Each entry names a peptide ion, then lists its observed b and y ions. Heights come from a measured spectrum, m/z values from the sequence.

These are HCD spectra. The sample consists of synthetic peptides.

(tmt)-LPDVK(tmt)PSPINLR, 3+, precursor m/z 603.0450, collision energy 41
175.119	49	y1
288.203	7	y2
343.254	100	b1
402.246	5	y3
440.307	3	b2
506.334	57	b5(2+)
554.860	3	b6(2+)
555.334	70	b3
577.366	15	y8(2+)
598.376	26	b7(2+)
612.383	18	y5
626.901	84	y9(2+)
654.402	12	b4
684.414	7	y10(2+)
699.415	6	y6
703.445	11	b9(2+)
732.940	94	y11(2+)
760.466	15	b10(2+)
796.468	95	y7
817.008	7	b11(2+)
1153.725	4	y8
1252.794	3	y9
1367.821	2	y10
1464.874	4	y11

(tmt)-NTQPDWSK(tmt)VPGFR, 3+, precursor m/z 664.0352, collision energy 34
175.119	17	y1
344.213	11	b1
445.261	6	b2
476.262	17	y4
573.319	17	b3
603.353	100	y8(2+)
708.388	11	b8(2+)
709.393	11	y10(2+)
757.922	17	b9(2+)
785.399	28	b5

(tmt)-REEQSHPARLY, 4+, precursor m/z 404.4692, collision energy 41
182.081	11	y1
193.639	7	b1(2+)
258.161	9	b2(2+)
295.165	9	y2
310.182	9	y5(2+)
322.682	53	b3(2+)
386.271	6	b1
386.711	30	b4(2+)
430.227	18	b5(2+)
451.266	14	y3
498.757	10	b6(2+)
515.314	4	b2
522.303	100	y4
619.356	75	y5
644.357	26	b3
772.415	15	b4
859.447	6	b5

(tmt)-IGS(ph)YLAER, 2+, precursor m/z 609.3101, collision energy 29
175.119	100	y1
304.162	24	y2
343.254	34	b1
375.199	43	y3
400.276	10	b2
488.283	16	y4
567.274	5	b3
651.346	70	y5
843.422	22	b5
875.366	3	y7
914.459	11	b6
1043.501	21	b7

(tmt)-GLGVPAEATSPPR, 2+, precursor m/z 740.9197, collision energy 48
175.119	28	y1
272.172	9	y2
287.192	51	b1
369.224	27	y3
400.276	39	b2
456.257	9	y4
457.297	100	b3
556.366	68	b4
557.304	1	y5
628.341	13	y6
653.418	2	b5
724.456	13	b6
757.384	2	y7
828.421	2	y8
853.498	8	b7
924.535	2	b8
925.474	9	y9
1081.564	2	y11

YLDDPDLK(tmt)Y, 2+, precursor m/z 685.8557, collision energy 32
182.081	1	y1
277.155	18	b2
392.182	8	b3
432.755	10	y5(2+)
507.209	6	b4
539.339	30	y2
604.324	2	y8(2+)
652.423	36	y3
767.450	18	y4
864.503	100	y5
979.530	15	y6
1094.557	37	y7
1207.641	3	y8

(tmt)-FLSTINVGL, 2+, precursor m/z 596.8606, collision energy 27
132.102	5	y1
189.123	14	y2
288.192	12	y3
377.239	1	b1
402.235	4	y4
490.323	4	b2
577.355	7	b3
678.402	42	b4
791.486	41	b5
905.529	100	b6
1004.598	12	b7
1061.619	6	b8